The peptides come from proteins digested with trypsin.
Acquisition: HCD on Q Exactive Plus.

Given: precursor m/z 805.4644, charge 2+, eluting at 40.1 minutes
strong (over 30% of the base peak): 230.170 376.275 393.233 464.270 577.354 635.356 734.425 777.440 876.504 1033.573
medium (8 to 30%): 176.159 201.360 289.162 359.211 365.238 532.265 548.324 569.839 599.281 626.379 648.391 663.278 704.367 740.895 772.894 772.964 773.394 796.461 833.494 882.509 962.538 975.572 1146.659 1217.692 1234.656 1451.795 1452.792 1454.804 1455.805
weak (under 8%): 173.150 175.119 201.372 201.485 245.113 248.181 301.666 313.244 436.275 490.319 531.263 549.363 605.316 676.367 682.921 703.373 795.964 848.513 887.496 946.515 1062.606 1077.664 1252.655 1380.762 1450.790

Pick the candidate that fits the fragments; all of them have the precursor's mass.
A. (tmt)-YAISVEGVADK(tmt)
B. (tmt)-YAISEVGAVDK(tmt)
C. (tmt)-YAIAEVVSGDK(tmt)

C. b and y ions with a match: 8 for A, 8 for B and 18 for C.

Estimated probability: 99%
Matched peaks: {"whole tag": 230.170, "a1": 365.238, "y1": 376.275, "b1": 393.233, "a2": 436.275, "b2": 464.270, "y3": 548.324, "a3": 549.363, "b3": 577.354, "y4": 635.356, "b4": 648.391, "y5": 734.425, "b5": 777.440, "p-18^2": 796.461, "y6": 833.494, "a6": 848.513, "b6": 876.504, "y7": 962.538, "b7": 975.572, "y8": 1033.573, "b8": 1062.606, "y9": 1146.659, "y10": 1217.692, "b10": 1234.656}